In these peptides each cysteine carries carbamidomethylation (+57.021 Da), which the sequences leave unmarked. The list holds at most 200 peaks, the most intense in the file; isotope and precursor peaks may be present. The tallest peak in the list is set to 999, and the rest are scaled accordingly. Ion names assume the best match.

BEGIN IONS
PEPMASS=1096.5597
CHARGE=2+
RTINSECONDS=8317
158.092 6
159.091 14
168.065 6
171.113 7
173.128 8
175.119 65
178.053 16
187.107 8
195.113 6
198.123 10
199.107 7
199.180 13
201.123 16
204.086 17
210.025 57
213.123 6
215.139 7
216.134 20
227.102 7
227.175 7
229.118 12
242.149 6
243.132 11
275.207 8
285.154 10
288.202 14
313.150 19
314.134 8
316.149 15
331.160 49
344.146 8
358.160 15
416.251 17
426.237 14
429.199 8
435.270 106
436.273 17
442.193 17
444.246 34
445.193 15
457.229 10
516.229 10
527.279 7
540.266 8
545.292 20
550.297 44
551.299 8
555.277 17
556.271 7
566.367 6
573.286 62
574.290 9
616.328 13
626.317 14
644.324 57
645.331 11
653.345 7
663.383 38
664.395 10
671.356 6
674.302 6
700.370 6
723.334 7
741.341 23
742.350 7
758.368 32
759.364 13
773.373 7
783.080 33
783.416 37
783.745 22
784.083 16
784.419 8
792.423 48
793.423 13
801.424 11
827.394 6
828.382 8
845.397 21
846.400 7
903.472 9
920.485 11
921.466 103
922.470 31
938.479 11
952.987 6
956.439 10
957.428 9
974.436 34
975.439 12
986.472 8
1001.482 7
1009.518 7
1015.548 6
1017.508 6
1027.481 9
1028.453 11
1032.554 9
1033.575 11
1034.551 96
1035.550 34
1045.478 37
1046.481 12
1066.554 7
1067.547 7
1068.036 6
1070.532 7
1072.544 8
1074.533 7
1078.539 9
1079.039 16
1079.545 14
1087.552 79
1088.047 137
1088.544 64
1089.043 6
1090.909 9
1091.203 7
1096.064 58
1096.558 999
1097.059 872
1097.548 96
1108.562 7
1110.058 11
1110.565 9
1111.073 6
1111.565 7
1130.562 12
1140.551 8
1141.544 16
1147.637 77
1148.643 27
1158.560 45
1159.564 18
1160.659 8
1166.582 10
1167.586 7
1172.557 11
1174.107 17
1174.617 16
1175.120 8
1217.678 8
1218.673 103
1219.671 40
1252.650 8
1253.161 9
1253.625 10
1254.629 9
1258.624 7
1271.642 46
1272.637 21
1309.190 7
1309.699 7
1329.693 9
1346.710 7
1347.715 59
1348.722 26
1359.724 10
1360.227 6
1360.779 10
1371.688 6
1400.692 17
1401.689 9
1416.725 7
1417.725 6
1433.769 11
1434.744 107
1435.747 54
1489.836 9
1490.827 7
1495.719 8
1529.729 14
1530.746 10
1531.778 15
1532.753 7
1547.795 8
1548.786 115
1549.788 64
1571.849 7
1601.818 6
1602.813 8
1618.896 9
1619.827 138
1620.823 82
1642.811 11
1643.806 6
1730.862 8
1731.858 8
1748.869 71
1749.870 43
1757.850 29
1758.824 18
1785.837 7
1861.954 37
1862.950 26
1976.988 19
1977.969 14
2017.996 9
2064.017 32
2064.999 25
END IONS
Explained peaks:
y1 +R	175.119
y2 +L	288.202
y3 +F	435.270
y4 +D	550.297
y5 +I	663.383
y6 +E	792.423
y7 +Q[+0.9840]	921.466
y8 +I	1034.551
y9 +L	1147.637
y10 +A	1218.673
y11 +E	1347.715
y12 +S	1434.744
y13 +N	1548.786
y14 +A	1619.827
y15 +E	1748.869
y16 +L	1861.954
y17 +D	1976.988
y18 +S	2064.017
b2 +KS	216.134
b3 +D	331.160
b4 +L	444.246
b5 +E	573.286
b6 +A	644.324
b7 +N	758.368
b8 +S	845.397
b9 +E	974.436
b10 +A	1045.478
b11 +L	1158.560
b12 +I	1271.642
b13 +Q[+0.9840]	1400.692
b14 +E	1529.729
b15 +I	1642.811
b16 +D	1757.850
b18 +FL	2017.996
y1-17	158.092
y11-18	1329.693
y12-18	1416.725
y14-18	1601.818
y14-17	1602.813
y15-18	1730.862
b2-18	198.123
b2-17	199.107
b3-18	313.150
b3-17	314.134
b4-18	426.237
b5-18	555.277
b6-18	626.317
b7-17	741.341
b8-18	827.394
b9-18	956.439
b10-17	1028.453
b11-18	1140.551
b11-17	1141.544
b12-18	1253.625
a4	416.251
a5	545.292
a6	616.328
a11	1130.562
prec-18^2+	1087.552
prec-17^2+	1088.047
prec^2+	1096.558
internal LI-28	199.180
internal DL-28	201.123
internal LE-28	215.139
internal LI	227.175
internal DL	229.118
internal LE	243.132
internal SDL	316.149
internal DLE	358.160
internal DLEA	429.199
internal SDLE	445.193
y3 13C	436.273
y4 13C	551.299
b5 13C	574.290
b6 13C	645.331
b7-17 13C	742.350
y6 13C	793.423
b8 13C	846.400
y7 13C	922.470
b9 13C	975.439
y8 13C	1035.550
b10 13C	1046.481
prec-17^2+ 13C	1088.544
prec-17^2+ 13C2	1089.043
prec^2+ 13C	1097.059
y9 13C	1148.643
b11 13C	1159.564
y10 13C	1219.671
b12-18 13C	1254.629
b12 13C	1272.637
y11 13C	1348.722
b13 13C	1401.689
y12-18 13C	1417.725
y12 13C	1435.747
b14 13C	1530.746
y13 13C	1549.788
y14 13C	1620.823
b15 13C	1643.806
y15-18 13C	1731.858
y15 13C	1749.870
y16 13C	1862.950
Top hit: KSDLEANSEALIQ[+0.9840]EIDFLR (almost certain)
Theoretical neutral mass: 2191.1008 Da; Bonds covered: 18 of 18; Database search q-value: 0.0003; Measured neutral mass: 2191.105 Da; Order not shown by the fragments: none

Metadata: Species listed for the study: Homo sapiens and Mus musculus. Peptides were generated by digestion with trypsin. Acquisition instrument: Q Exactive.